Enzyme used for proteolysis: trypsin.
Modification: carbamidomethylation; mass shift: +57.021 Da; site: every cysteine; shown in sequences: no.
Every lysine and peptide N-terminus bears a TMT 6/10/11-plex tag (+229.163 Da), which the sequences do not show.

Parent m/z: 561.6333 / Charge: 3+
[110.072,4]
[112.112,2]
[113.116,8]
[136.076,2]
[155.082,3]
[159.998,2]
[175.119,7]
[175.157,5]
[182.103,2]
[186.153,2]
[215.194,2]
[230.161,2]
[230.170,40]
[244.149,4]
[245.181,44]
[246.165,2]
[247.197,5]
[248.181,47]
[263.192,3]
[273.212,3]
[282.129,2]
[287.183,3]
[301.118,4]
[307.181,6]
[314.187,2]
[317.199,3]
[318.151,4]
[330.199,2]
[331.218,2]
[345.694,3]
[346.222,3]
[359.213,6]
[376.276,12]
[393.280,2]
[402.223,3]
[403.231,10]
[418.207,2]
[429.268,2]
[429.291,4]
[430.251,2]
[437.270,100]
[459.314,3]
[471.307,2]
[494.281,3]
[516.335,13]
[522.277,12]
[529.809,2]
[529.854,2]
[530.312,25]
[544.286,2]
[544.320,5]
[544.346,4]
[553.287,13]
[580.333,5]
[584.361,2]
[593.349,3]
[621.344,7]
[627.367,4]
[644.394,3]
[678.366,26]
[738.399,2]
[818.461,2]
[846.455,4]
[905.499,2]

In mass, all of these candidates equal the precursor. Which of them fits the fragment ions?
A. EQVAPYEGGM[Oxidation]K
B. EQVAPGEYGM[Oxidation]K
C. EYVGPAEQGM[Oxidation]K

Answer C: EYVGPAEQGM[Oxidation]K. Looking at matched b and y ions, we get 3 for A, 3 for B and 7 for C.

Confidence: 99%
Fragment annotation: 230.170 is intact tag, 678.366 is b4, 516.335 is y3-64, 376.276 is y1, 522.277 is b2, 621.344 is b3, 359.213 is b1, 580.333 is y3, 846.455 is b6, 593.349 is a3, 494.281 is a2, 459.314 is y2-64, 644.394 is y4-64, 331.218 is a1, 818.461 is a6, 136.076 is immonium Y